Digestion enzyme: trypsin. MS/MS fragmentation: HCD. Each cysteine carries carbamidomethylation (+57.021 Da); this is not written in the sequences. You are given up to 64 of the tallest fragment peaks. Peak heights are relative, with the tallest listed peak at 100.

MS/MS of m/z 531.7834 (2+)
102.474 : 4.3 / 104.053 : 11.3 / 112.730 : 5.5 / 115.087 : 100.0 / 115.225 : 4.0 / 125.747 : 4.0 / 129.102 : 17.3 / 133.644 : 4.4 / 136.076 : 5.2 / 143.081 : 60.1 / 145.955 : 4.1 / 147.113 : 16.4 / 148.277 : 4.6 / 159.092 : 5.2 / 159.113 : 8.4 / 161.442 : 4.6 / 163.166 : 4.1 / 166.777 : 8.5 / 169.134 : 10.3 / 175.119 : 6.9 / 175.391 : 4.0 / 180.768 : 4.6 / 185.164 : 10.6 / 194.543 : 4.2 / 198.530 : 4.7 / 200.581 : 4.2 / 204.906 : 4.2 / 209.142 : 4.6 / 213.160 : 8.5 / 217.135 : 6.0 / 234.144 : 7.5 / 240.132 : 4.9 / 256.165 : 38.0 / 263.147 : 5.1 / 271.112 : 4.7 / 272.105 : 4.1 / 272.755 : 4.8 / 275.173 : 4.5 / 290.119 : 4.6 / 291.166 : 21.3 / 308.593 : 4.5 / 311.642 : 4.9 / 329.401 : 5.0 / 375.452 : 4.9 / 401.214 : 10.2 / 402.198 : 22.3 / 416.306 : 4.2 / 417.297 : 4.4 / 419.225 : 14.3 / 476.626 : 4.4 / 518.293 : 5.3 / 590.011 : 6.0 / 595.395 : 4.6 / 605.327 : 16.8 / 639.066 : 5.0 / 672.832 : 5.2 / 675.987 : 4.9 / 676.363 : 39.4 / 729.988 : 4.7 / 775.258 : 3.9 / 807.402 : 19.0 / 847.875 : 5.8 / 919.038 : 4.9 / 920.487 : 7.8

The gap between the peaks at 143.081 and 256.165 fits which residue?
The peaks are 113.084 apart, matching leucine or isoleucine (L/I) with residue mass 113.084.

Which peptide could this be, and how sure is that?
[+43.0058]-VLMASVQGSK [high]

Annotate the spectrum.
immonium M	104.05
a1	115.09
y1-H2O	129.10
b1	143.08
y1	147.11
y2	234.14
b2	256.17
internal MAS-H2O	272.11
internal MAS	290.12
y3	291.17
y4-H2O	401.21
y4-NH3	402.20
y4	419.23
y5	518.29
y6	605.33
y7	676.36
y8	807.40
y9	920.49